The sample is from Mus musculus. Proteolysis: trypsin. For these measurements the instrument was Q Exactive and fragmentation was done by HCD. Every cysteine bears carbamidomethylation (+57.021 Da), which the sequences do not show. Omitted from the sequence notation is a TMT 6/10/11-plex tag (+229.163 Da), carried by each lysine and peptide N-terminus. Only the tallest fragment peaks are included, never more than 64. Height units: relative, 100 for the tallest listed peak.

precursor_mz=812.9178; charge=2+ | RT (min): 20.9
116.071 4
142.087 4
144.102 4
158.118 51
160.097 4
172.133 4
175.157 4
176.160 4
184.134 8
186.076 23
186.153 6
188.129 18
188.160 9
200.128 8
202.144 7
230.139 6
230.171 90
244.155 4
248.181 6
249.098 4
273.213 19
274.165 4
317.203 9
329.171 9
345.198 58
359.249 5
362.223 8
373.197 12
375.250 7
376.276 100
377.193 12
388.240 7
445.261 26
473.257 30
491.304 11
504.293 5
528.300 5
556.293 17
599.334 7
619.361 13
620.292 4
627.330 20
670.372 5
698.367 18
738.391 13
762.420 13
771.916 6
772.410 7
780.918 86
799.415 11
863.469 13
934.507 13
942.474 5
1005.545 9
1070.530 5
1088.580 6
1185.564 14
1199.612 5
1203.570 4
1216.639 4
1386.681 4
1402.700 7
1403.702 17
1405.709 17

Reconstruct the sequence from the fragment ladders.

In neutral form, the 2+ precursor at m/z 812.9178 has a mass of 1623.821 Da.

Here is the y series, read from the C-terminus and starting from water plus a proton (19.018):
y1 376.276: +357.258 = K(+229.16)
y2 491.304: +115.028 = D
y3 619.361: +128.057 = Q
y4 762.420: +143.059 = E(+14.02)
y5 863.469: +101.049 = T
y6 934.507: +71.038 = A
y7 1005.545: +71.038 = A
Beyond the last y ion, up to the whole peptide (MH+): 619.28 = an unread stretch

b ladder as read from the N-terminus, with a proton (1.007) as the base:
b1 345.198: +344.191 = D with the terminal +229.16
b2 473.257: +128.059 = Q
b3 620.292: +147.035 = M(+15.99)

matched_peptide = DQM[+15.9949]AATE[+14.0157]QDK; calculated_mass = 1623.818 Da.

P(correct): 90%
Peak assignments: 230.171 tag ion, 317.203 a(1), 345.198 b(1), 359.249 y(1)-NH3, 376.276 y(1), 445.261 a(2), 473.257 b(2), 491.304 y(2), 556.293 b(3)-CH4SO, 619.361 y(3), 620.292 b(3), 627.330 b(4)-CH4SO, 698.367 b(5)-CH4SO, 762.420 y(4), 780.918 precursor-CH4SO++, 799.415 b(6)-CH4SO, 863.469 y(5), 934.507 y(6), 942.474 b(7)-CH4SO, 1005.545 y(7), 1070.530 b(8)-CH4SO, 1088.580 y(8)-CH4SO, 1185.564 b(9)-CH4SO, 1216.639 y(9)-CH4SO